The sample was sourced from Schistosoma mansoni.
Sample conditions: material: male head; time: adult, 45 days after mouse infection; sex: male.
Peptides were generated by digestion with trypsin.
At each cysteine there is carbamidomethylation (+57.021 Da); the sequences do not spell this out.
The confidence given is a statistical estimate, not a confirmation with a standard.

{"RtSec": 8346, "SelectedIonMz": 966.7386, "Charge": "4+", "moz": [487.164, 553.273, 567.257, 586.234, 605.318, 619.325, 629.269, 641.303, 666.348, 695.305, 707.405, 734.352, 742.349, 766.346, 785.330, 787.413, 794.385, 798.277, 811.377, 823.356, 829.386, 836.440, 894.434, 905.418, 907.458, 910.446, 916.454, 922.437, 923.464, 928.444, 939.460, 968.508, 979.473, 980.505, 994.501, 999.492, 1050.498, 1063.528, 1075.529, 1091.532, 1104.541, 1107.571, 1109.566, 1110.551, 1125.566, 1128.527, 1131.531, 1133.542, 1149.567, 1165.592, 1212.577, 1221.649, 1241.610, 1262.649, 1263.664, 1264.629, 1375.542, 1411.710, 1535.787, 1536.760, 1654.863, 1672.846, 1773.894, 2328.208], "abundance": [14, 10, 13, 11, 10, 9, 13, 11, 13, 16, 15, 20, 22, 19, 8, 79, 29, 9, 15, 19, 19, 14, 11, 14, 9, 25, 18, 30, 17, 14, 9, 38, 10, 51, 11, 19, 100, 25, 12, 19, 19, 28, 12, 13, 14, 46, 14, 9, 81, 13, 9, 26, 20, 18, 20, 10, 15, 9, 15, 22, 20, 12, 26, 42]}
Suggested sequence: AGQVESNHVQVLCNPSASVITHSNLLQGSEGYNLIK
Probability correct: 90%
PTMs: only the fixed ones; Formula: C165H267N49O56S; Monoisotopic mass: 3862.9272 Da; Cleavages seen: 14 of 35; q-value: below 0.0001; Observed mass: 3862.925 Da; Order not shown by the fragments: A1-H8, C13-N14, P15-I20, S23-L25, L26-Q27, G31-K36
Explained peaks:
* 707.41 = y6
* 823.36 = b8
* 836.44 = y7
* 894.43 = a9
* 905.42 = b9-NH3
* 922.44 = b9
* 923.46 = y8
* 980.51 = y9
* 1050.50 = b10
* 1091.53 = y10-NH3
* 1107.57 = y21-NH3++
* 1131.53 = b11-H2O
* 1149.57 = b11
* 1221.65 = y11
* 1262.65 = b12
* 1535.79 = y14
* 1654.86 = y15-H2O
* 1672.85 = y15
* 1773.89 = y16
* 2328.21 = y22